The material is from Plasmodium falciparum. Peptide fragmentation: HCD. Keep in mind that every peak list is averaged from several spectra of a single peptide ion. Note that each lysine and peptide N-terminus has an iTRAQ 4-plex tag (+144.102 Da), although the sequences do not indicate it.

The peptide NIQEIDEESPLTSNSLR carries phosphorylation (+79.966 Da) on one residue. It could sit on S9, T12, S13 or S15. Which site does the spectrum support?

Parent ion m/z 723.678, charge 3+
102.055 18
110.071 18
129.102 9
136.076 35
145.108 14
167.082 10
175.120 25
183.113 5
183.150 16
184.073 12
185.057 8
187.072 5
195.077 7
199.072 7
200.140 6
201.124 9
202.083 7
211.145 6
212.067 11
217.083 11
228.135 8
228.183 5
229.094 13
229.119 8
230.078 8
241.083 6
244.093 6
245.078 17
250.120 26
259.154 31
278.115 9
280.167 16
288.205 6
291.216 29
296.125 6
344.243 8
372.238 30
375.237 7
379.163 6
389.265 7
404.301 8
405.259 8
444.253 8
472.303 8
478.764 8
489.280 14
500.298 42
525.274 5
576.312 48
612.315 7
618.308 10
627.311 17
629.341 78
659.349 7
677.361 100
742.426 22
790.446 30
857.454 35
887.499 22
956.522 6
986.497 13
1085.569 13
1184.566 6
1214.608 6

Site assignment: S9 (NIQEIDEES(+79.97)PLTSNSLR). S9, not T12, is consistent with y6+ at 677.361, y7+ at 790.446 and y8+ at 887.499. With the modification on S9 there is a fit to y5+ at 576.312, y6+ at 677.361 and y7+ at 790.446; with it on S13 there is not. Judged by y5+ at 576.312, y6+ at 677.361 and y7+ at 790.446, the fit is to S9 and not to S15.

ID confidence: near certain
Identified fragments: 102.055 [imm(E)]; 145.108 [whole tag]; 175.120 [y1+]; 183.113 [int SL-H2O]; 183.150 [int PL-CO]; 184.073 [int SN-H2O]; 201.124 [int SL]; 202.083 [int SN]; 211.145 [int PL]; 217.083 [int DE-CO]; 229.119 [int ID]; 245.078 [int DE]; 259.154 [b1+]; 288.205 [y2+]; 344.243 [a2+]; 372.238 [b2+]; 375.237 [y3+]; 444.253 [y8++]; 472.303 [a3+]; 478.764 [y9-H3PO4++]; 489.280 [y4+]; 500.298 [b3+]; 576.312 [y5+]; 612.315 [b4-NH3+]; 629.341 [b4+]; 659.349 [y6-H2O+]; 677.361 [y6+]; 742.426 [b5+]; 790.446 [y7+]; 857.454 [b6+]; 887.499 [y8+]; 956.522 [y9-H3PO4+]; 986.497 [b7+]; 1085.569 [y10-H3PO4+]; 1184.566 [b9-H3PO4+]; 1214.608 [y11-H3PO4+]